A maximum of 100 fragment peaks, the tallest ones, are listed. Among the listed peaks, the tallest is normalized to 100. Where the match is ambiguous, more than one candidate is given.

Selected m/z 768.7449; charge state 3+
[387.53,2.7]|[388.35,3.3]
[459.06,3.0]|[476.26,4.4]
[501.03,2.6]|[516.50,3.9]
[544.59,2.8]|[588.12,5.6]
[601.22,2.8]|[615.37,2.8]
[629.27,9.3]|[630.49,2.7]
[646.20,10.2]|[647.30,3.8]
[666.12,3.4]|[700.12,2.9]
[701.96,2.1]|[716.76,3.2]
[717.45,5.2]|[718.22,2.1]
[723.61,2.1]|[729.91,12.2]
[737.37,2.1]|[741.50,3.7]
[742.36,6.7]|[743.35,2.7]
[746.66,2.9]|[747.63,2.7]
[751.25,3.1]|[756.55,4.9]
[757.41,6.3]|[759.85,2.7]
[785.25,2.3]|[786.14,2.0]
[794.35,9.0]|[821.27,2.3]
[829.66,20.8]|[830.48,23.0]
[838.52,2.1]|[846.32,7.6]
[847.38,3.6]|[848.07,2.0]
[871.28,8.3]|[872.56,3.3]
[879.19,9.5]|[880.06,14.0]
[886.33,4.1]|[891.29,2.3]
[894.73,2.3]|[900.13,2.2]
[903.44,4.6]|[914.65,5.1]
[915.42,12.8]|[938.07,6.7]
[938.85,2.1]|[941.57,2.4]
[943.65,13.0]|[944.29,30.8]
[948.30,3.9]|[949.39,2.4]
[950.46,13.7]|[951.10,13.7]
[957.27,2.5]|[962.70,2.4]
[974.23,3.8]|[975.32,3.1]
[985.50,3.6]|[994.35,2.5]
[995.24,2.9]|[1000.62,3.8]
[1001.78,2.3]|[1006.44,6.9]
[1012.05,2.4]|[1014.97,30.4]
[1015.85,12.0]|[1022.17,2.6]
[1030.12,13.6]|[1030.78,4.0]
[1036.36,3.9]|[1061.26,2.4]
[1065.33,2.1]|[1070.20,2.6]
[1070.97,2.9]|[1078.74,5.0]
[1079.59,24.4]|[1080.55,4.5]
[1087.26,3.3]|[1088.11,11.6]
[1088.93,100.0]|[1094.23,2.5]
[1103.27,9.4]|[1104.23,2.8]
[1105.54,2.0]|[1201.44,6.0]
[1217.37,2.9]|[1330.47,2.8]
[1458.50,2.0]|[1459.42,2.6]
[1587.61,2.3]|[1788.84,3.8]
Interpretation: KFEAAVAEGAENSEELLKAAVK
P(correct): 0.99
Mods: none
Explained intensity: 45%
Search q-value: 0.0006
Source protein: Small ribosomal subunit protein bS20 (rpsT, A0A2T5IRE7)
Residues: 34-55
Measured neutral mass: 2303.213 Da
Fragment ions: 629.27 -> y6 | 742.36 -> y7 | 871.28 -> y8 | 601.22 -> y11 2+ | 1458.50 -> y14 | 729.91 -> y14 2+ | 1587.61 -> y15 | 794.35 -> y15 2+ | 879.19 -> y17 2+ | 915.42 -> y18 2+ | 1014.97 -> y20 2+ | 1088.93 -> y21 2+ | 646.20 -> b6 | 846.32 -> b8 | 903.44 -> b9 | 1103.27 -> b11 | 1217.37 -> b12 | 1788.84 -> b17 | 994.35 -> b19 2+ | 1030.12 -> b20 2+ | 459.06 -> b4-NH3 | 1079.59 -> b21 2+ or y21-H2O 2+ | 647.30 -> b6 iso1 | 743.35 -> y7 iso1 | 847.38 -> b8 iso1 | 1104.23 -> b11 iso1

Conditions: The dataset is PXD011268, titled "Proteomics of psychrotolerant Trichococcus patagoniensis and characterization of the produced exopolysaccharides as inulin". Species: Trichococcus patagoniensis. The sample: strain: DSM 18806T; material: cells; treatment: growth at 0 °C; extract: French press lysate, in-gel tryptic digest; fraction: gel slice d. The peptides result from digestion with trypsin. Acquisition: CID on LTQ Orbitrap. Fragment tolerance: 0.5 m/z.